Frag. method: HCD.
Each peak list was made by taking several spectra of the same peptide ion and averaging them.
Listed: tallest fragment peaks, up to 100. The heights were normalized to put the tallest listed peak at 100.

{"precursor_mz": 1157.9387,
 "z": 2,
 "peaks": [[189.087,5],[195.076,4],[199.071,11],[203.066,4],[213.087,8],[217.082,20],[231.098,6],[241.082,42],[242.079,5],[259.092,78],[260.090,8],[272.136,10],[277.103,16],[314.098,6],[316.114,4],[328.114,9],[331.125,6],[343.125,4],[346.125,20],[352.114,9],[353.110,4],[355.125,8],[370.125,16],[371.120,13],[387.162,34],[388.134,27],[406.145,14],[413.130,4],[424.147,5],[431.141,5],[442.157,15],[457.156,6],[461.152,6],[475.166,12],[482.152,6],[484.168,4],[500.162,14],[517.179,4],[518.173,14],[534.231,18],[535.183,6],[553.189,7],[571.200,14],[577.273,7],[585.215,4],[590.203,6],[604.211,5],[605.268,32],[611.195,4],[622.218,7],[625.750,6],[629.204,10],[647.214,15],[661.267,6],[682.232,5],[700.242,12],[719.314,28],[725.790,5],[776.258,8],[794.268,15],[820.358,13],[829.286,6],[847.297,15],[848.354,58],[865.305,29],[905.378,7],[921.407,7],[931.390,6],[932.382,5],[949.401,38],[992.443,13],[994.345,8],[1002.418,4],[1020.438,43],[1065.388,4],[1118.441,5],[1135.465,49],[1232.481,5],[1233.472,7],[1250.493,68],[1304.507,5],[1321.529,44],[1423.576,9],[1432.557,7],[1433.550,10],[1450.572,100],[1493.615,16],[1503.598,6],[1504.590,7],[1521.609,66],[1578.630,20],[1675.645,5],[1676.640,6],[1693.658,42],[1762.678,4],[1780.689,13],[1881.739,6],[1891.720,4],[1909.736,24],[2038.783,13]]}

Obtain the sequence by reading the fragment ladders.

Precursor (2+) at m/z 1157.9387: neutral mass 2313.863 Da.

y series, read from the C-terminus, starting from water plus a proton (19.018):
y2 277.103: +258.085 = tentatively E + E
y3 406.145: +129.042 = E
y4 535.183: +129.038 = E
y5 622.218: +87.035 = S
y7 794.268: +172.050 = perhaps D + G (order unknown)
y8 865.305: +71.037 = A
y9 994.345: +129.040 = E
y10 1065.388: +71.043 = A
Taking the last y ion from MH+ leaves 1249.48 = a gap that this step does not resolve

b series | from N-terminus | start H+ (1.007):
b2 272.136: +271.129 = perhaps D + R (order unknown)
b3 387.162: +115.026 = D
b4 534.231: +147.069 = F
b5 605.268: +71.037 = A
b6 719.314: +114.046 = N
b7 848.354: +129.040 = E
b8 949.401: +101.047 = T
b9 1020.438: +71.037 = A
b10 1135.465: +115.027 = D
b11 1250.493: +115.028 = D
b12 1321.529: +71.036 = A
b13 1450.572: +129.043 = E
b14 1521.609: +71.037 = A
b15 1578.630: +57.021 = G
b16 1693.658: +115.028 = D
b17 1780.689: +87.031 = S
b18 1909.736: +129.047 = E
b19 2038.783: +129.047 = E
Gap between the last b ion and the whole peptide (MH+, less water): 258.08 = tentatively E + E

Sequence with mass gaps: (271.129 Da)DFANETADDAEAGDSEE(258.085 Da).

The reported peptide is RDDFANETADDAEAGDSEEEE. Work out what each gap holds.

RD accounts for the 271.129 gap (calc. 271.128).
EE accounts for the 258.085 gap (calc. 258.085).
The whole peptide comes to 2313.863 Da, against 2313.863 measured.

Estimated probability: 0.99
Peak identities: 1450.572 b(13), 259.092 y(2)-H2O, 1250.493 b(11), 1521.609 b(14), 848.354 b(7), 1135.465 b(10), 1321.529 b(12), 1020.438 b(9), 1693.658 b(16), 949.401 b(8), 387.162 b(3), 605.268 b(5), 865.305 y(8), 719.314 b(6), 388.134 y(3)-H2O, 1909.736 b(18), 217.082 internal SE, 1578.630 b(15), 346.125 internal SEE, 534.231 b(4), 277.103 y(2), 1493.615 a(14), 847.297 y(8)-H2O, 794.268 y(7), 406.145 y(3), 2038.783 b(19), 1780.689 b(17), 820.358 a(7), 992.443 a(9), 475.166 internal SEEE, 199.071 internal SE-H2O, 272.136 b(2), 1433.550 b(13)-NH3, 328.114 internal SEE-H2O, 776.258 y(7)-H2O, 260.090 internal GDS, 994.345 y(9), 213.087 internal ET-H2O, 1432.557 b(13)-H2O, 622.218 y(5), 1504.590 b(14)-NH3, 1233.472 b(11)-NH3, 577.273 a(5), 921.407 a(8), 931.390 b(8)-H2O, 1503.598 b(14)-H2O, 1676.640 b(16)-NH3, 461.152 internal DSEE, 1881.739 a(18), 231.098 internal ET, 331.125 internal AGDS, 535.183 y(4), 661.267 b(12)(2+), 625.750 b(11)(2+), 604.211 y(5)-H2O, 725.790 b(13)(2+), 242.079 internal GDS-H2O, 932.382 b(8)-NH3, 1675.645 b(16)-H2O, 189.087 internal SE-CO, 1232.481 b(11)-H2O, 1304.507 b(12)-NH3, 431.141 internal DDAE, 1118.441 b(10)-NH3, 1762.678 b(17)-H2O, 517.179 y(4)-H2O, 1065.388 y(10), 316.114 internal DAE, 1891.720 b(18)-H2O, 203.066 internal DS